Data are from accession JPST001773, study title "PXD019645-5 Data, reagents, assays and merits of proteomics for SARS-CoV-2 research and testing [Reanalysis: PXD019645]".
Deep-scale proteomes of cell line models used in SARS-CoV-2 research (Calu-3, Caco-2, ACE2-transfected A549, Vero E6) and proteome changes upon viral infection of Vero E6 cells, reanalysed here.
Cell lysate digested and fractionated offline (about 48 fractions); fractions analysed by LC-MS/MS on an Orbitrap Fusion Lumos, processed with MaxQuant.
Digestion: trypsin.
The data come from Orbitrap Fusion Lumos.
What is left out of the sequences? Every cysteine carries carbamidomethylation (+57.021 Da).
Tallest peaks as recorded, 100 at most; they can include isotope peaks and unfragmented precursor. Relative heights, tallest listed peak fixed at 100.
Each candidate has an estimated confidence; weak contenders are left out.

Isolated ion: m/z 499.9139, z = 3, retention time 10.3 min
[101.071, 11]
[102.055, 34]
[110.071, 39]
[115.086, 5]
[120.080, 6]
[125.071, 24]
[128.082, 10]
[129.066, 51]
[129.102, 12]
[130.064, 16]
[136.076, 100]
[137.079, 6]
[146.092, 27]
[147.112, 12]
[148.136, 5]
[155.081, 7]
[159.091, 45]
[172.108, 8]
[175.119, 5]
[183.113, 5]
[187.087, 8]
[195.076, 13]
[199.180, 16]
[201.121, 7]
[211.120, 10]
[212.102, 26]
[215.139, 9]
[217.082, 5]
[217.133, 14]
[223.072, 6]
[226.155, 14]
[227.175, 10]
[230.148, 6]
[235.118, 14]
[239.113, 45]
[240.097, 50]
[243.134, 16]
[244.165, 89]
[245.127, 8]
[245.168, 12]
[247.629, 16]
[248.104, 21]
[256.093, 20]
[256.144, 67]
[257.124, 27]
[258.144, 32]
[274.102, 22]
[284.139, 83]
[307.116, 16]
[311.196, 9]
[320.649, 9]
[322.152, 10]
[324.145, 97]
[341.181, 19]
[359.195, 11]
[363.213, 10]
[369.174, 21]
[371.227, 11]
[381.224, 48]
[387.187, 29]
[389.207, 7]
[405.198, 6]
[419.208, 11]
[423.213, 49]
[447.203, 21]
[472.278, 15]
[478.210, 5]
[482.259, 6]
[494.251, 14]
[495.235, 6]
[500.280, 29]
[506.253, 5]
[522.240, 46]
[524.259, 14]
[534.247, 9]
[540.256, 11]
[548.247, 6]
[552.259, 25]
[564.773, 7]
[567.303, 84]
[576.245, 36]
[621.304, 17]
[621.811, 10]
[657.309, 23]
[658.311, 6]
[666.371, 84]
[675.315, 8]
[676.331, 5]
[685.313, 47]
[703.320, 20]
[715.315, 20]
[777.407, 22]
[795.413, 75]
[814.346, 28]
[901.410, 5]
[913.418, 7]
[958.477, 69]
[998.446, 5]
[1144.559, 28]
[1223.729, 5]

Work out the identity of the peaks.
y1 147.112, y2 244.165, y3 381.224, y4 567.303, y5 666.371, y6 795.413, y7 958.477, y8 1144.559, y9 2+ 621.304, b2 257.124, b4 540.256, b5 703.320, y1-H2O 129.102, y2-H2O 226.155, y3-H2O 363.213, y6-H2O 777.407, y6-H2O 2+ 389.207, y10-H2O 2+ 676.331, b2-H2O 239.113, b2-NH3 240.097, b4-H2O 522.240, b5-H2O 685.313, b6-H2O 814.346, b7-H2O 913.418, a1 101.071, int(HP) 235.118, int(PW-CO) 256.144, int(PW) 284.139, int(WH) 324.145, int(VWH) 423.213, int(PWY) 447.203, int(EVWH) 552.259, int(PWYE) 576.245, int(PWYEV) 675.315, immonium E 102.055, immonium H 110.071, immonium Y 136.076, immonium W 159.091, immonium Y M+1 137.079, y2 M+1 245.168, y9 2+ M+1 621.811

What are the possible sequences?
QQPWYEVWHPK (confidence 0.99)